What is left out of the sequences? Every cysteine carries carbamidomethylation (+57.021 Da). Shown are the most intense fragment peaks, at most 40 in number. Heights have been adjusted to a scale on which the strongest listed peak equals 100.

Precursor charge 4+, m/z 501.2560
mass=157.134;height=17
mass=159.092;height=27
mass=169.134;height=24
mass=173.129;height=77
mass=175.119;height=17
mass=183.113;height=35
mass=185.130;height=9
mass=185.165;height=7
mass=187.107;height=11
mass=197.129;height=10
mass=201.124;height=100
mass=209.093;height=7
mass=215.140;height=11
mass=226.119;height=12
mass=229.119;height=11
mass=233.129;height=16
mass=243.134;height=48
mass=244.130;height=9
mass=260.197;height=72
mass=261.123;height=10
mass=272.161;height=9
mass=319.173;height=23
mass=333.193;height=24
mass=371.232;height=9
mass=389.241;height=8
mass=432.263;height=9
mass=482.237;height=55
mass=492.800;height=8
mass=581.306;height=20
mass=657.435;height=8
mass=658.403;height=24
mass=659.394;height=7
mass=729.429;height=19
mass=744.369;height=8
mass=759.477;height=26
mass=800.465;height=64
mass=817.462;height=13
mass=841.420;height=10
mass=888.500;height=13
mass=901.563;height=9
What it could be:
* DLEDNHIKPVPYVYGSR - probable
Precursor error: -0.3 ppm | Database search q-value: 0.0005 | Measured neutral mass: 2000.995 Da | Order not fixed by the main ion series: D1-L2, E3-V10, G15-S16
Peak labels: y1+ at 175.12 | a2+ at 201.12 | b2+ at 229.12 | y3+ at 319.17 | y4+ at 482.24 | y5+ at 581.31 | y6+ at 744.37 | y7+ at 841.42

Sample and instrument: The sample derives from Bombyx mori. Sample details: material: whole animal; time: egg, freshly laid (white); stage: egg. Protein cleavage by trypsin. Precursors were fragmented using HCD; instrument: Orbitrap Exploris 480.